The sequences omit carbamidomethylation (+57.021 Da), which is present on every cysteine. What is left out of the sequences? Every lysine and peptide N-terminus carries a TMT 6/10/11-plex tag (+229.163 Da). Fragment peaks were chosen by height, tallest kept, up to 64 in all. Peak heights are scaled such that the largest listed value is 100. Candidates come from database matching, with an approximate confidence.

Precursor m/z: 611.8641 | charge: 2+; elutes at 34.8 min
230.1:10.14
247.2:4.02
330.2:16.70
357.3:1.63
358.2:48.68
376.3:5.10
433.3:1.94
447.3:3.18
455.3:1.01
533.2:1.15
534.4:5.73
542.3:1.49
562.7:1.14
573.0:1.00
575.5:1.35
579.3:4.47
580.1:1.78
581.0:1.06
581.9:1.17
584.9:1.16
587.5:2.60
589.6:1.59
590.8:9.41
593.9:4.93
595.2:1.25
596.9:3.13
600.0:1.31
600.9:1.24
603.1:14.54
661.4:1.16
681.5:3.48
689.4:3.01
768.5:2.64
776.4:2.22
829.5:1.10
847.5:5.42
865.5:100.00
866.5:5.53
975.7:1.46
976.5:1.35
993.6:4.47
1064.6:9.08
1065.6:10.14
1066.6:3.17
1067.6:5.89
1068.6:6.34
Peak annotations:
330.2 a1
358.2 b1
376.3 y1
447.3 y2
534.4 y3
603.1 precursor-H2O++
681.5 y4
689.4 b4
768.5 y5
776.4 b5
865.5 y6
866.5 y6 M+1
Call: QPSFSAK
Estimated probability: 99%
PTMs: only the fixed ones
Calculated monoisotopic mass: 1221.7123 Da
Matched intensity: 66%
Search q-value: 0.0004
Neutral mass: 1221.714 Da
Order not fixed by the main ion series: none

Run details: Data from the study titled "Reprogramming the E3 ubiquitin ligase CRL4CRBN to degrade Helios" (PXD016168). Sample origin: Homo sapiens. Sample details: run type: fraction series; strain: Jurkat; material: cells; health: T-cell acute lymphoblastic leukemia cell line; time: 4 hours; tmt channels: vehicle (DMSO) x3, ALV1 1 µM, ALV2 1 µM; fraction: 2. The peptides come from proteins digested with trypsin. Instrument and fragmentation method: Orbitrap Fusion Lumos, CID. Fragment tolerance: 0.5 m/z.